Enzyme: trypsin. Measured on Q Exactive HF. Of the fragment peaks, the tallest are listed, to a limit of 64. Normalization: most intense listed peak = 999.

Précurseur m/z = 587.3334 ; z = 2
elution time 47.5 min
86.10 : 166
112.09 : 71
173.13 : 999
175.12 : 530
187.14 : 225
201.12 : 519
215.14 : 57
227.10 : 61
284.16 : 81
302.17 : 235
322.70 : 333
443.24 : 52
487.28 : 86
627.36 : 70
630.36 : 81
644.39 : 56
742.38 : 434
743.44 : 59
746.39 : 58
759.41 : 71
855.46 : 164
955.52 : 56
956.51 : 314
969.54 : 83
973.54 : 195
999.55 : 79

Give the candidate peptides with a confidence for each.
* SITIDAIRER - 0.99

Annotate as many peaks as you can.
a2: 173.13
y1: 175.12
b2: 201.12
y6-17: 742.38
y5^2: 322.70
y8-17: 956.51
b3: 302.17
int IT-28: 187.14
y8: 973.54
immonium L/I: 86.10
y7-17: 855.46
y8^2: 487.28
b3-18: 284.16
b9: 999.55
immonium R-17: 112.09
y6: 759.41
y5-17: 627.36
int IT: 215.14
y8-18: 955.52
y5: 644.39
y3-17: 443.24

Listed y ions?
y1, y5, y6 and y8.